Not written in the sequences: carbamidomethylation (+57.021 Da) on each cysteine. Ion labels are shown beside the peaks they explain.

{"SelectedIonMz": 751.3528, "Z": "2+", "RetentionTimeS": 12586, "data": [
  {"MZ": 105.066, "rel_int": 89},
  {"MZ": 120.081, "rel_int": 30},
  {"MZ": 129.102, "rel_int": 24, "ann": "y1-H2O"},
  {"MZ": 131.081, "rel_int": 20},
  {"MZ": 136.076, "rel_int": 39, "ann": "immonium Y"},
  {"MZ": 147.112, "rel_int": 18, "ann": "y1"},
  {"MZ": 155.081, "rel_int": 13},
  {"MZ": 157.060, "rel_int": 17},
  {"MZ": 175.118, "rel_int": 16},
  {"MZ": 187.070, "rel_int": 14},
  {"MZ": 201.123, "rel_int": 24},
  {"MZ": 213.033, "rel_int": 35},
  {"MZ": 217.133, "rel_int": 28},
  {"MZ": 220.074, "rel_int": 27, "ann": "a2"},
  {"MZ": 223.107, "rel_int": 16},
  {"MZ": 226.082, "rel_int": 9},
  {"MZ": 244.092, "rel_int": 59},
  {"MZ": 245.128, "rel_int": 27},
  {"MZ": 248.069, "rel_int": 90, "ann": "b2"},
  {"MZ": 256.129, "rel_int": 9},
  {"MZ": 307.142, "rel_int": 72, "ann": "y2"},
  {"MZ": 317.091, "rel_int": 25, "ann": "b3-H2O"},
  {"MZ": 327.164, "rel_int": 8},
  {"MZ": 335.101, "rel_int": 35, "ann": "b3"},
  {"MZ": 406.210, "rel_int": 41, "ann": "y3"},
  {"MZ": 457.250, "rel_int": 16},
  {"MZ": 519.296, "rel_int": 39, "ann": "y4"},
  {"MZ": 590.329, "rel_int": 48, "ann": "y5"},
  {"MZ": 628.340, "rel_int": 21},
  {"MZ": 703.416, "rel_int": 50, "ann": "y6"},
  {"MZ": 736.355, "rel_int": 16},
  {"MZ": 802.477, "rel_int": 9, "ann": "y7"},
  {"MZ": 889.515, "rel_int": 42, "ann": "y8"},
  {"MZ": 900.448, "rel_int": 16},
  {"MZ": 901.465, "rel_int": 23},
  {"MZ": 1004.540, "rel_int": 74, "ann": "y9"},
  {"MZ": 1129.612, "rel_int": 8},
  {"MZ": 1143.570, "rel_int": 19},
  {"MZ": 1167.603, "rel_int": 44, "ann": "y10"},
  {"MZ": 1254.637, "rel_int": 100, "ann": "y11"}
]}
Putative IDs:
1. SCSYDSVLALVCK (prob. 0.99)
PTMs: only the fixed ones | Chemical formula: C63H104N16O22S2 | Calculated mass: 1500.6953 Da | Error: -2.8 ppm | Matched intensity: 59% | Backbone bonds with an ion: 11 of 12 | Measured neutral mass: 1500.691 Da

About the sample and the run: Sample origin: Homo sapiens. Sample conditions: fraction: 01. Frag. method: HCD.